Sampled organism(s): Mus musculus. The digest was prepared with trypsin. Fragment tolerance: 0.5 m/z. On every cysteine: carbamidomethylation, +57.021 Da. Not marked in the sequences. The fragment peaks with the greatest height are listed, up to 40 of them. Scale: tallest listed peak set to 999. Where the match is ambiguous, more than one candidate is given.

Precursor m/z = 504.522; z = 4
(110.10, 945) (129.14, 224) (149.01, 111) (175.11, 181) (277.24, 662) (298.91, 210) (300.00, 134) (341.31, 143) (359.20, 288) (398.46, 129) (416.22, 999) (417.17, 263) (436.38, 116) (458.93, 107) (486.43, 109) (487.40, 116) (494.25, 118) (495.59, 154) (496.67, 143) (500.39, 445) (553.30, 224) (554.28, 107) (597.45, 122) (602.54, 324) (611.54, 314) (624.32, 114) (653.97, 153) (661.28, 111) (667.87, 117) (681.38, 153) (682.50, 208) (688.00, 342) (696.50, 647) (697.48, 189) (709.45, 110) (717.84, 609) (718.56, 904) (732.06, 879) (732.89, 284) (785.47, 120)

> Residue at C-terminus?
Residue: arginine (R).

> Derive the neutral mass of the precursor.
The calculation (m/z − 1.00728) × 4 returns 2014.059 Da.

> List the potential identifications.
RLFSHPREPTLGAHGPSR, 99%

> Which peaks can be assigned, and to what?
110.10 (immonium H); 129.14 (a1); 175.11 (y1); 277.24 (y5++); 359.20 (y3); 416.22 (y4); 500.39 (prec-H2O++++); 553.30 (y5); 554.28 (y5 M+1); 602.54 (b10-H2O++); 611.54 (b10++); 624.32 (y6); 667.87 (b11++); 681.38 (y7); 688.00 (y13++); 696.50 (b12++); 732.06 (b13++)

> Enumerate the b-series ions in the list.
b10, b11, b12 and b13.

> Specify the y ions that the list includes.
y1, y3, y4, y5, y6, y7 and y13.

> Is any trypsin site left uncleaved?
Uncut after R1 and R7; total 2.